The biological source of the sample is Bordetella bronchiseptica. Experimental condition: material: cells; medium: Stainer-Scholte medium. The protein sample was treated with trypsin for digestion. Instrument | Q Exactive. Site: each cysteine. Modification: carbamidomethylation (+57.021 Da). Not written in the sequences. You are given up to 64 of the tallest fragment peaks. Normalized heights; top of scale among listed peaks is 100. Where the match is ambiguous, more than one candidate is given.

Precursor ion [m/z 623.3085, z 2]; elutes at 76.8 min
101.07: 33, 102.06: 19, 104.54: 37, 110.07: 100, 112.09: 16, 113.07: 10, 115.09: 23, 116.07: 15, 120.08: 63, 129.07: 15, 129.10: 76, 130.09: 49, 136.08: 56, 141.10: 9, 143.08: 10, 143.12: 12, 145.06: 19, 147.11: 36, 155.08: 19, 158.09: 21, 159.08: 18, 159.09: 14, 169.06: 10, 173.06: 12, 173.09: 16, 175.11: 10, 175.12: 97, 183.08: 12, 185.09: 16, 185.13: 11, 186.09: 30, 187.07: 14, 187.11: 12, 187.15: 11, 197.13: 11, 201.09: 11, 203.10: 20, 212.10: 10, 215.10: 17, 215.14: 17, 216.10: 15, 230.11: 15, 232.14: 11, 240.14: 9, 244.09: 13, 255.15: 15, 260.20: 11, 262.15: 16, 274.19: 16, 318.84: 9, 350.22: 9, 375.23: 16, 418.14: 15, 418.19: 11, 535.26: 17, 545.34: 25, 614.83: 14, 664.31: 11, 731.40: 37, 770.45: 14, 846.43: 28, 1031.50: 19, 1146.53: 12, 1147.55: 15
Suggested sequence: VDGQDGEGLTVR 0.99
Modifications: none
Precursor error: +2.2 ppm
Matched intensity: 28%
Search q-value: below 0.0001
Annotation: immonium Q (101.07) | immonium E (102.06) | immonium R-NH3 (112.09) | y1-NH3 (158.09) | y1 (175.12) | a2 (187.11) | b2 (215.10) | int(GEG) (244.09) | y2 (274.19) | y3 (375.23) | y5 (545.34) | y7 (731.40) | y8 (846.43) | y10 (1031.50) | y11 (1146.53)